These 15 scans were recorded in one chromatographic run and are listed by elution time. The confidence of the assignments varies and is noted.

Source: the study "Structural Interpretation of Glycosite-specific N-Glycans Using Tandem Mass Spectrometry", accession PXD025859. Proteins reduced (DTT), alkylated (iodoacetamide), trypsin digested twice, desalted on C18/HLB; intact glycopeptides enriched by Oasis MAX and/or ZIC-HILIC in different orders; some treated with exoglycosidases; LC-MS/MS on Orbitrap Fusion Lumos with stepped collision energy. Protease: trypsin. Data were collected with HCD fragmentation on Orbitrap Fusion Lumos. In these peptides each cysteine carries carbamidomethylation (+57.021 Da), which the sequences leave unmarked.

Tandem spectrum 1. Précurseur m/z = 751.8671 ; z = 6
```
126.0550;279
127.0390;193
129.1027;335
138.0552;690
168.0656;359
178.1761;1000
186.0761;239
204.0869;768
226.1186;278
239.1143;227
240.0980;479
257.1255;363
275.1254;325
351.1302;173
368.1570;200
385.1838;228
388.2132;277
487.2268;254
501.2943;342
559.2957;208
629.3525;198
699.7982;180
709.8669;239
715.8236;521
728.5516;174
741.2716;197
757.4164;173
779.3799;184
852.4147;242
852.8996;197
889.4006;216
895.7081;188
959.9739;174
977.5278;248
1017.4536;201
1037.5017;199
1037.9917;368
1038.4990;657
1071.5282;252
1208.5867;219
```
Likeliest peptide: HHLLQQQQQQQHQQQQQQQPQQ[+0.9840]QQQQHQQQQQQQR as its M+1 isotope
Probability correct: 75%
Identified fragments: 275.13 [b2] | 385.18 [internal QQQ] | 388.21 [b3] | 501.29 [b4] | 559.30 [y4] | 629.35 [b5] | 757.42 [b6] | 959.97 [b15^2] | 1037.99 [y16^2] | 1038.50 [y16^2+i] | 1071.53 [y8] | 1208.59 [y9]

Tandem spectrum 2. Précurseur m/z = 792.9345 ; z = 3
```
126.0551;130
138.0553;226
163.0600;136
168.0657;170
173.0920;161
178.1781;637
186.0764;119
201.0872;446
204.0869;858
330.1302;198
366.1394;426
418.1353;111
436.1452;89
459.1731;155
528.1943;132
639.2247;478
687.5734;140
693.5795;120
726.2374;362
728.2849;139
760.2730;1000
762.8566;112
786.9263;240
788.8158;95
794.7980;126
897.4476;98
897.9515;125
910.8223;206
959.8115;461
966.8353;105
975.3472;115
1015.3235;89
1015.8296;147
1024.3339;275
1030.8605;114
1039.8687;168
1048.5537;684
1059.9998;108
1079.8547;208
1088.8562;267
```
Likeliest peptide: AEEEGGSEEEGS[+79.9663]DRS[+79.9663]PQES[+79.9663]K
Probability correct: 30%
Next best: AEEEGGS[+79.9663]EEEGSDRS[+79.9663]PQES[+79.9663]K, probability 20%
The fragments leave the site open.
Identified fragments, taking the likeliest candidate: 173.09 [a2] | 201.09 [b2] | 330.13 [b3] | 418.14 [y6^2] | 459.17 [b4] | 726.24 [y18^3] | 760.27 [precursor-H3PO4^3] | 786.93 [precursor-H2O^3] | 910.82 [y16-H3PO4^2] | 959.81 [y16^2] | 975.35 [y17-H3PO4^2] | 1015.32 [y17-H2O^2] | 1015.83 [y17-NH3^2] | 1024.33 [y17^2] | 1039.87 [y18-H3PO4^2] | 1079.85 [y18-H2O^2] | 1088.86 [y18^2]

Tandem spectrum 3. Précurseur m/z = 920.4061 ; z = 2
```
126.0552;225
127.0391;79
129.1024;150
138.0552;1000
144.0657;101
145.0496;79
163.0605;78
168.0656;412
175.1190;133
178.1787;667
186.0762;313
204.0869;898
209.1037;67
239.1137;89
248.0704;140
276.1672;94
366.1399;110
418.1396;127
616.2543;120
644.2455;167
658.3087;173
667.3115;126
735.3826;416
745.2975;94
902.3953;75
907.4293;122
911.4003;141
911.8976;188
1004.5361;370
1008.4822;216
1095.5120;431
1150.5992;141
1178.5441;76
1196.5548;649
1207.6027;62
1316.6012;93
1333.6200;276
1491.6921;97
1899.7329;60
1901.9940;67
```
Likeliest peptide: SCTSAHTSTGDGTAMVTR
Probability correct: 99%
PTMs: only the fixed ones | Order taken from the database: S1-C2, S4-A5, G10-D11, G12-V16
Identified fragments: 175.12 [y1] | 209.10 [internal AH] | 239.11 [internal HT] | 248.07 [b2] | 276.17 [y2] | 418.14 [b4-H2O] | 616.25 [a6] | 644.25 [b6] | 658.31 [y13-H2O^2] | 667.31 [y13^2] | 735.38 [y7] | 745.30 [b7] | 907.43 [y9] | 911.40 [precursor-H2O^2] | 911.90 [precursor-NH3^2] | 1008.48 [y10] | 1095.51 [y11] | 1178.54 [y12-H2O] | 1196.55 [y12] | 1316.60 [y13-NH3] | 1333.62 [y13] | 1491.69 [y15]

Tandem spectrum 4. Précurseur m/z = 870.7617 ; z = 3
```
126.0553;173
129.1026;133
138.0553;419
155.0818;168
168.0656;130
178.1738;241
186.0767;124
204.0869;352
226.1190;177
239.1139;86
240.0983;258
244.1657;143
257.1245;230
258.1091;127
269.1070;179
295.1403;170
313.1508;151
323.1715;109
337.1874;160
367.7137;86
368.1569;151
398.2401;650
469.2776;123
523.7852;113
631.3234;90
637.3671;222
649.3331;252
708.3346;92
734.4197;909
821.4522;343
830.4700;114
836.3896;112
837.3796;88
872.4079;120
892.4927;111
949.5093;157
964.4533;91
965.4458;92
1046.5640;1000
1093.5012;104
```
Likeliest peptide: no confident match

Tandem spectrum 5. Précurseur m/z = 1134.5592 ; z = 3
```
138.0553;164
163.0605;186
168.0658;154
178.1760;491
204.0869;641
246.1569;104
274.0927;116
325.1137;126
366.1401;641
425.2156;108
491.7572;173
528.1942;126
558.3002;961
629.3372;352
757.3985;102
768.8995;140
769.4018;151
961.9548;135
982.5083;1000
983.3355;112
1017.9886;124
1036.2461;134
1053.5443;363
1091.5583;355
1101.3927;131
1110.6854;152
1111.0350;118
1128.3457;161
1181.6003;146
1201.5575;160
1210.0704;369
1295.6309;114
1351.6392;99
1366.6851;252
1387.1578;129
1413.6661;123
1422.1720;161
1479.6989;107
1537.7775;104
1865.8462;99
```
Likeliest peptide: QPQTQQQQQQQQQQ[+0.9840]QGLGQQAPQQAPSQAR as its M+1 isotope
Probability correct: 50%
Next best: QPQTQQQQQQQQQ[+0.9840]QQGLGQQAPQQAPSQAR as its M+1 isotope, probability 35%
Protein's organism: Mus musculus
Identified fragments, taking the likeliest candidate: 246.16 [y2] | 425.22 [internal QQAP] | 491.76 [y9^2] | 558.30 [y5] | 629.34 [y6] | 757.40 [y7] | 768.90 [y15^2] | 769.40 [y15^2+i] | 982.51 [y9] | 1053.54 [y10] | 1181.60 [y11] | 1351.64 [b11] | 1366.69 [y13] | 1479.70 [b12]

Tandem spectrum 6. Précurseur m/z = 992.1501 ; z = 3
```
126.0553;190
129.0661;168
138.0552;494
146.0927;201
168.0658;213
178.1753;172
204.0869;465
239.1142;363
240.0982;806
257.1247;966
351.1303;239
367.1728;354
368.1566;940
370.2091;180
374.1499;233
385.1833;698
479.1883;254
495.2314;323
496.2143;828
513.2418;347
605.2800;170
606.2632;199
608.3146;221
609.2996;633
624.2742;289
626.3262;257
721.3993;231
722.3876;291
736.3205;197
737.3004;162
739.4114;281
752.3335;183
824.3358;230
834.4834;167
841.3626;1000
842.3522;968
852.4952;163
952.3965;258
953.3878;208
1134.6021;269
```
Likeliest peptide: QQQQLLIQQQQQQQQQQPQQNHMS as its M+1 isotope
Probability correct: 15%
Next best: QQQQLLIQQQQQQQQQQPQQN[+0.9840]HMS, probability 10%; QQQQLLIQQQQQQ[+0.9840]QQQQPQQNHMS, probability 5%; QQQQLLIQQQQQQQ[+0.9840]QQQPQQNHMS, probability 5%
Identified fragments, taking the likeliest candidate: 239.11 [b2-H2O] | 240.10 [b2-NH3] | 257.12 [b2] | 367.17 [b3-H2O] | 368.16 [b3-NH3] | 370.21 [internal QQL] | 374.15 [y3] | 385.18 [b3] | 495.23 [b4-H2O] | 496.21 [b4-NH3] | 513.24 [b4] | 605.28 [internal PQQNH] | 608.31 [b5-H2O] | 609.30 [b5-NH3] | 626.33 [b5] | 721.40 [b6-H2O] | 722.39 [b6-NH3] | 736.32 [internal PQQNHM] | 739.41 [b6] | 824.34 [y7-NH3] | 834.48 [b7-H2O] | 841.36 [y7] | 852.50 [b7] | 952.40 [y8-NH3]

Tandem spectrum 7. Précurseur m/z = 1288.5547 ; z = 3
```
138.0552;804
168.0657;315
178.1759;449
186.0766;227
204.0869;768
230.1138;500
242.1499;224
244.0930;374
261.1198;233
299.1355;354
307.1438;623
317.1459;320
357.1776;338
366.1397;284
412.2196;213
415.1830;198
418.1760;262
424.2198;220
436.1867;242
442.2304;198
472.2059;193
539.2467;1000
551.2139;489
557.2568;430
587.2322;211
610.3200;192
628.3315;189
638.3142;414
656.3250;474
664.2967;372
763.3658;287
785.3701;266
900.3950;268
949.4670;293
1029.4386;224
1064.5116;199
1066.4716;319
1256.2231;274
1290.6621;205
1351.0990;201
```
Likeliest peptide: TQSIYDDKNHRESNS[+79.9663]NQCVYAAHN[+0.9840]SVVIDECK as its M+1 isotope
Probability correct: 70%
Next best: TQSIYDDKN[+0.9840]HRESNS[+79.9663]NQCVYAAHNSVVIDECK as its M+1 isotope, probability 10%
Identified fragments, taking the likeliest candidate: 230.11 [b2] | 299.14 [b3-H2O] | 307.14 [y2] | 317.15 [b3] | 412.22 [b4-H2O] | 418.18 [y3-H2O] | 436.19 [y3] | 551.21 [y4] | 664.30 [y5] | 763.37 [y6] | 949.47 [y8] | 1351.10 [b23-H3PO4^2]

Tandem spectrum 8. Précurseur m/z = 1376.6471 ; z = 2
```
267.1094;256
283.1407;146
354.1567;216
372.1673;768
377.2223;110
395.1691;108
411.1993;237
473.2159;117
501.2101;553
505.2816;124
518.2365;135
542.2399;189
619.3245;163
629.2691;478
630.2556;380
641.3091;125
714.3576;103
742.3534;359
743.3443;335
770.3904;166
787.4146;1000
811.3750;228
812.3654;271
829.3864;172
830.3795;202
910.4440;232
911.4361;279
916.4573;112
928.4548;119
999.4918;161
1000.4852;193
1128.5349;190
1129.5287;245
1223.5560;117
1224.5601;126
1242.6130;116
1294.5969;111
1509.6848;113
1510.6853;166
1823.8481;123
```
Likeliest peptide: AYHEQLSVAEITN[+0.9840]ACFEPANQMVK as its M+1 isotope
Probability correct: 90%
PTMs: deamidation on N13 | Order taken from the database: A1-H3, I11-N13, C15-F16, P18-A19, M22-K24
Identified fragments: 267.11 [internal HE] | 283.14 [internal PAN] | 354.16 [b3-H2O] | 372.17 [b3] | 377.22 [y3] | 395.17 [internal HEQ] | 411.20 [internal PANQ] | 473.22 [a4] | 501.21 [b4] | 505.28 [y4] | 542.24 [internal PANQM] | 619.32 [y5] | 629.27 [b5] | 641.31 [internal PANQMV] | 714.36 [a6] | 742.35 [b6] | 770.39 [y7-NH3] | 787.41 [y7] | 811.38 [b7-H2O] | 829.39 [b7] | 910.44 [b8-H2O] | 911.44 [b8-NH3] | 916.46 [y8] | 928.45 [b8] | 999.49 [b9] | 1128.53 [b10] | 1129.53 [b10+i] | 1223.56 [y10] | 1224.56 [y10+i] | 1294.60 [y11] | 1823.85 [y16]

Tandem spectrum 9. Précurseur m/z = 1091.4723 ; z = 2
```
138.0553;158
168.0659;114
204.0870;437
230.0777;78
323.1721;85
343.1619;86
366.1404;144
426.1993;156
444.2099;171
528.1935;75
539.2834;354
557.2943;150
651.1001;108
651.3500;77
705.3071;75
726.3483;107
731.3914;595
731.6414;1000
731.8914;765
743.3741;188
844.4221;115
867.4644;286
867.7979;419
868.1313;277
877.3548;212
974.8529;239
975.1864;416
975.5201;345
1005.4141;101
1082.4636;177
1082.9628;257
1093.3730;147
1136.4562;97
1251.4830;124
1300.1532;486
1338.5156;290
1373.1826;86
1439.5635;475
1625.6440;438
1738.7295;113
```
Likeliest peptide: DNLTLWTSDMQGDGEEQN[+0.9840]K
Probability correct: 65%
Next best: DNLTLWTSDMQGDGEEQ[+0.9840]NK, probability 30%
The fragments leave the site open.
Identified fragments, taking the likeliest candidate: 230.08 [b2] | 343.16 [b3] | 426.20 [b4-H2O] | 444.21 [b4] | 539.28 [b5-H2O] | 557.29 [b5] | 705.31 [y6] | 726.35 [b6-NH3] | 743.37 [b6] | 844.42 [b7] | 877.35 [y8] | 1005.41 [y9] | 1082.46 [precursor-H2O^2] | 1082.96 [precursor-NH3^2] | 1136.46 [y10] | 1251.48 [y11] | 1338.52 [y12] | 1439.56 [y13] | 1625.64 [y14] | 1738.73 [y15]

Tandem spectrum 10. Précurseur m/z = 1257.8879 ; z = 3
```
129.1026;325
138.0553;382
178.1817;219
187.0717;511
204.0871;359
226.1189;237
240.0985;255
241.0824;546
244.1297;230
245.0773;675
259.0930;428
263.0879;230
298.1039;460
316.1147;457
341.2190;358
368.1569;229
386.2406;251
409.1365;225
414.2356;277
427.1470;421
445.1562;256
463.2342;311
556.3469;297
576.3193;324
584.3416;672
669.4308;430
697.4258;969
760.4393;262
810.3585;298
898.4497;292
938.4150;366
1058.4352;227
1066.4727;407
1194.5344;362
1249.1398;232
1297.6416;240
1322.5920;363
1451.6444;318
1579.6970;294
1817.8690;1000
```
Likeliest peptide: AACEQLHQQQQQ[+0.9840]QQEETTAATLLLQ[+0.9840]GEEEGEED
Probability correct: 35%
Next best: AACEQLHQQQQQ[+0.9840]QQEETTAATLLLQGEEEGEED as its M+1 isotope, probability 25%; AACEQLHQQQQQ[+0.9840]QQ[+0.9840]EETTAATLLLQGEEEGEED, probability 20%
Identified fragments, taking the likeliest candidate: 226.12 [internal TAA-H2O] | 244.13 [internal TAA] | 245.08 [y2-H2O] | 263.09 [y2] | 298.10 [internal Q[+0.9840]GE-H2O] | 316.11 [internal Q[+0.9840]GE] | 445.16 [internal Q[+0.9840]GEE] | 810.36 [b7] | 938.42 [b8] | 1066.47 [b9] | 1194.53 [b10] | 1322.59 [b11] | 1451.64 [b12] | 1579.70 [b13]

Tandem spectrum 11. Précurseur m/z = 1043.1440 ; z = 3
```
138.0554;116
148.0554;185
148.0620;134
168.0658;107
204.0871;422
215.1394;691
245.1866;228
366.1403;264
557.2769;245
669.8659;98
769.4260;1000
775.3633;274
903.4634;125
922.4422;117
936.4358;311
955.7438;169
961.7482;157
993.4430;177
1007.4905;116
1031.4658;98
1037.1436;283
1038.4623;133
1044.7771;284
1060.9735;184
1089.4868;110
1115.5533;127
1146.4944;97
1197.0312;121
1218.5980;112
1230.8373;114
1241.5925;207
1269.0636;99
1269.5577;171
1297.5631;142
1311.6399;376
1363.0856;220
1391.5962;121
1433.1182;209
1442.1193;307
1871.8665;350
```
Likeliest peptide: KESESCDCLQGFQLTHSLGGGTGSGMGTLL
Probability correct: 90%
PTMs: only the fixed ones | Order taken from the database: K1-L18, G23-S24
Identified fragments: 245.19 [y2] | 1007.49 [y12] | 1037.14 [precursor-H2O^3] | 1060.97 [b18^2] | 1089.49 [b19^2] | 1146.49 [b21^2] | 1197.03 [b22^2] | 1269.06 [b24^2] | 1269.56 [b24^2+i] | 1297.56 [b25^2] | 1363.09 [b26^2] | 1391.60 [b27^2] | 1433.12 [b28-H2O^2] | 1442.12 [b28^2]

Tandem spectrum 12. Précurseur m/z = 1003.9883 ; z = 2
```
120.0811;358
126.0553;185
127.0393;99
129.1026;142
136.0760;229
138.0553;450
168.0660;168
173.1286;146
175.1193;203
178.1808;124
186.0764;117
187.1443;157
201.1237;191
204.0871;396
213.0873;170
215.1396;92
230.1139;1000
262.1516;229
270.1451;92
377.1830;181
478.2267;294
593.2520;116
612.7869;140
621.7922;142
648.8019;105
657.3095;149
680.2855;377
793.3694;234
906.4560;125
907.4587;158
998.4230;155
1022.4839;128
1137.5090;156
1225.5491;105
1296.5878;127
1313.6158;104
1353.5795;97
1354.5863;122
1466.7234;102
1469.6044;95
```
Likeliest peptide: QTFIGHESDINAVAFFPN
Probability correct: 60%
Identified fragments: 120.08 [F immonium] | 213.09 [b2-NH3] | 230.11 [b2] | 377.18 [b3] | 612.79 [b11-H2O^2] | 621.79 [b11^2] | 648.80 [b12-NH3^2] | 657.31 [b12^2] | 998.42 [b9-NH3] | 1225.55 [b11-NH3] | 1296.59 [b12-NH3] | 1313.62 [b12]

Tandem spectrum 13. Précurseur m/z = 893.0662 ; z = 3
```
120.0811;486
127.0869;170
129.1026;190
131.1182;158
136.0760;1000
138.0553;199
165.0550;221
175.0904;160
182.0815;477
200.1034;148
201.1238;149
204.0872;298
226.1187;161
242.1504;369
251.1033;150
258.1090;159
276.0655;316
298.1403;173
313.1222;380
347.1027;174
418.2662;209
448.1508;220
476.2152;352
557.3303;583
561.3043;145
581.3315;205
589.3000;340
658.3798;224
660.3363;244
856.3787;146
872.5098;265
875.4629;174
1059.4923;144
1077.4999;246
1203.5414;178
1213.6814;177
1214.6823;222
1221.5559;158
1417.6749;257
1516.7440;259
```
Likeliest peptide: ESTFGYVHGVSGPVVTACDMAGAAMY
Probability correct: 60%
Identified fragments: 120.08 [F immonium] | 136.08 [Y immonium] | 182.08 [y1] | 200.10 [internal AGA] | 313.12 [y2] | 347.10 [internal ACD] | 448.15 [internal TACD] | 1059.49 [b10-H2O] | 1077.50 [b10] | 1203.54 [b12-H2O] | 1221.56 [b12] | 1417.67 [b14] | 1516.74 [b15]

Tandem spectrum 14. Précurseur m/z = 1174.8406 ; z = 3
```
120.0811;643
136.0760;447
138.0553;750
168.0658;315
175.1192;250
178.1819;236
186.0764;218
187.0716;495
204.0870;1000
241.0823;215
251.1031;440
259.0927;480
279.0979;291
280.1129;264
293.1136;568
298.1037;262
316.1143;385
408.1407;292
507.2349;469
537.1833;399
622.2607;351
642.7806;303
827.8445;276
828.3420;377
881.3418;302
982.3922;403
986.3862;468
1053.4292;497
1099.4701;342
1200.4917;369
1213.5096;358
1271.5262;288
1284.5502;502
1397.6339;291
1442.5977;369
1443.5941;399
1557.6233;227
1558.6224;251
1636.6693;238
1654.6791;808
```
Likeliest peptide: QTFTGHESDINAICFFPN[+0.9840]GNAFATGSDDATCR
Probability correct: 85%
PTMs: deamidation on N18 | Order taken from the database: Q1-F16, G19-N20, G25-D27, A29-C31
Identified fragments: 120.08 [F immonium] | 175.12 [y1] | 187.07 [internal DA] | 507.23 [y4] | 622.26 [y5] | 642.78 [b12-NH3^2] | 827.84 [y16^2] | 828.34 [y16^2+i] | 881.34 [y8] | 982.39 [y9] | 986.39 [b9-NH3] | 1053.43 [y10] | 1099.47 [b10-NH3] | 1200.49 [y11] | 1213.51 [b11-NH3] | 1271.53 [y12] | 1284.55 [b12-NH3] | 1397.63 [b13-NH3] | 1442.60 [y14] | 1443.59 [y14+i] | 1557.62 [y15] | 1558.62 [y15+i] | 1636.67 [y16-H2O] | 1654.68 [y16]

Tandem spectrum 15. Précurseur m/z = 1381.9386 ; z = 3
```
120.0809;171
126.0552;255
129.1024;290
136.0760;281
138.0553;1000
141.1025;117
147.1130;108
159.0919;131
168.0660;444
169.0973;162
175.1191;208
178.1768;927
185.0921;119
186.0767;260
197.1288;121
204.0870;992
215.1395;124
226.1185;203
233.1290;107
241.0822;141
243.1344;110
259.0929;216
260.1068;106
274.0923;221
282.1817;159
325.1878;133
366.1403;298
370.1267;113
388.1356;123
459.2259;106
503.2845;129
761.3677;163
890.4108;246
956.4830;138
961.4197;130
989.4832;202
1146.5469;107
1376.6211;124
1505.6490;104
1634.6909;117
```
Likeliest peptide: GMQAM[+15.9949]DGEVLLPALYEEEEEEEEEEEEVEEEQVEK as its M+1 isotope
Probability correct: 30%
Next best: GM[+15.9949]QAMDGEVLLPALYEEEEEEEEEEEEVEEEQVEK as its M+1 isotope, probability 25%
The fragments leave the site open.
Identified fragments, taking the likeliest candidate: 129.10 [y1-H2O] | 136.08 [Y immonium] | 147.11 [y1] | 503.28 [y4] | 761.37 [y6] | 890.41 [y7] | 989.48 [y8] | 1505.65 [y12] | 1634.69 [y13]